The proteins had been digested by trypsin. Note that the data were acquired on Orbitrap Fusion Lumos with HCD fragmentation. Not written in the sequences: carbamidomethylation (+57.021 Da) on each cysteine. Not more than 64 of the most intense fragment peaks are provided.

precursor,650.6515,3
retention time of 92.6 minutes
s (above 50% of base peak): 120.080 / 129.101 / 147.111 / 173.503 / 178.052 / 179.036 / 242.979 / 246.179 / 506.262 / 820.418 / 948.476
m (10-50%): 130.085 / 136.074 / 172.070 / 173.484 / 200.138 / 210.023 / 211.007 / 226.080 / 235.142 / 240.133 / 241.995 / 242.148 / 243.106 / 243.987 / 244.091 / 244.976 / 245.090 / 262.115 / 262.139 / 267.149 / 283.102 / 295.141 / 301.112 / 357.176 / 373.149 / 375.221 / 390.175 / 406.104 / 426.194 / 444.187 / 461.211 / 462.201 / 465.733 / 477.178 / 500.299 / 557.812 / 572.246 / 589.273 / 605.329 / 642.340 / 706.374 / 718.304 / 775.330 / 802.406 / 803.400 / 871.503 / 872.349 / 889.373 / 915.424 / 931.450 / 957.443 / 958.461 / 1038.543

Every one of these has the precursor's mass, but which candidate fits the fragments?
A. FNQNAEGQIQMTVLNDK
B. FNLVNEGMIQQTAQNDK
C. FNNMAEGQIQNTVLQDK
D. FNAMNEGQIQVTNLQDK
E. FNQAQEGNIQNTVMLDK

E
b and y ions with a match: 7 for A, 3 for B, 3 for C, 3 for D and 15 for E.

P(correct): 99%
Peak annotations: imm. F at 120.080; y1-H2O+ at 129.101; y1-NH3+ at 130.085; y1+ at 147.111; int GN at 172.070; int IQ at 242.148; int NQ at 243.106; b2-NH3+ at 245.090; b2+ at 262.115; y2+ at 262.139; int EGN-H2O at 283.102; int EGN at 301.112; b3-NH3+ at 373.149; y3+ at 375.221; b3+ at 390.175; b4-NH3+ at 444.187; b4+ at 461.211; y8-H2O++ at 465.733; y4+ at 506.262; b5-NH3+ at 572.246; b5+ at 589.273; y5+ at 605.329; y6+ at 706.374; b6+ at 718.304; b7+ at 775.330; y7-H2O+ at 802.406; y7-NH3+ at 803.400; y7+ at 820.418; b8-NH3+ at 872.349; b8+ at 889.373; y8-NH3+ at 931.450; y8+ at 948.476